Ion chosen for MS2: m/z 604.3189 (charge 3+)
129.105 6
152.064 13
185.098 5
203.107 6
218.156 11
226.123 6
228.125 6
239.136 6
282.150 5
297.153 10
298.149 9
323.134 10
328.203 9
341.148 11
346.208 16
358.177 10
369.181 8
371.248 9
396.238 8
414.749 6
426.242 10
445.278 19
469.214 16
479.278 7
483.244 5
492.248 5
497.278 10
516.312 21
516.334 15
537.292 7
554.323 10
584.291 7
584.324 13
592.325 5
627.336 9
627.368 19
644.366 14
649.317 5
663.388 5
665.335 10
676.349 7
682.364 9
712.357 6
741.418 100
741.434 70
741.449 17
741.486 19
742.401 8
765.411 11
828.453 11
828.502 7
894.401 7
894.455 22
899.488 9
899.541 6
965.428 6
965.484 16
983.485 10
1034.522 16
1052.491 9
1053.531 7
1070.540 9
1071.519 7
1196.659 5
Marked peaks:
ion	m/z
y(2) +AK	218.156
y(3) +Q	346.208
y(4) +V	445.278
y(5) +A	516.312
y(6) +Q	644.366
y(7) +P	741.418
y(8) +S	828.453
y(9) +A	899.488
y(12) +PAE	1196.659
b(6)	712.357
b(9) +AEA	983.485
b(9)++	492.248
b(10) +S	1070.540
b(11)++ +P	584.291
y(1)-H2O	129.105
y(3)-H2O	328.203
y(6)-NH3	627.336
b(3)-H2O	341.148
b(4)-H2O	469.214
b(7)-H2O	765.411
b(8)-H2O	894.455
b(9)-H2O	965.484
b(9)-H2O++	483.244
b(10)-H2O	1052.491
a(2)	203.107
int. PQ	226.123
int. PQA	297.153
int. TQQ	358.177
int. PAEA	369.181
int. KPAE	426.242
Peptide: ETQQKPAEASPQAVQAK (prob. 99%)
Modified residues: none; Bond coverage: 10 of 16; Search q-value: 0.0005; Taxon: Zea mays; Order taken from the database: E1-K5, A7-E8, A16-K17

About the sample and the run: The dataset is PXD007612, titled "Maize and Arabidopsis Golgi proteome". Species listed for the study: Arabidopsis thaliana and Zea mays. Proteolysis was carried out with trypsin. Instrument for these spectra: TripleTOF 5600.